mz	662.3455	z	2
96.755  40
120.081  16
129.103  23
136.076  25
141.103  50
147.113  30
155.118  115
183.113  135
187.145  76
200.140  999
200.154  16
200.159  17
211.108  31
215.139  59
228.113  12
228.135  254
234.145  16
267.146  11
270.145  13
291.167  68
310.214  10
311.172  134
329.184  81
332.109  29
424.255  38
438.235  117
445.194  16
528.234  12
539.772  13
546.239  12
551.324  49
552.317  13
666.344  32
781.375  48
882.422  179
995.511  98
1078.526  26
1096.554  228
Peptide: LNTKNSDFGTVK
Match probability: 90%
Could also be: none
Molecular formula: C57H94N16O20 | Calculated mass: 1322.6830 Da | Share of listed intensity explained: 64% | Backbone bonds with an ion: 6 of 11
Marked peaks: immonium F = 120.081; y1-H2O+ = 129.103; y1+ = 147.113; a2+ = 200.140; b2-NH3+ = 211.108; b2+ = 228.135; b3-H2O+ = 311.172; b3+ = 329.184; b10++ = 539.772; y5+ = 551.324; y6+ = 666.344; y9+ = 995.511; b10+ = 1078.526; y10+ = 1096.554

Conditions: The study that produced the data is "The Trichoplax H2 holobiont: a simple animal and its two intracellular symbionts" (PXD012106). Organism(s): Trichoplax sp. H2. Metaproteomics of whole Trichoplax H2 animals hosting two intracellular bacterial symbionts. Pooled samples of 10 or 30 individuals were analysed to characterise symbiont physiology. No experimental contrast between conditions is designed. Experimental condition: material: whole animals. Digestion enzyme: trypsin. Instrument: Q Exactive; fragmentation: HCD.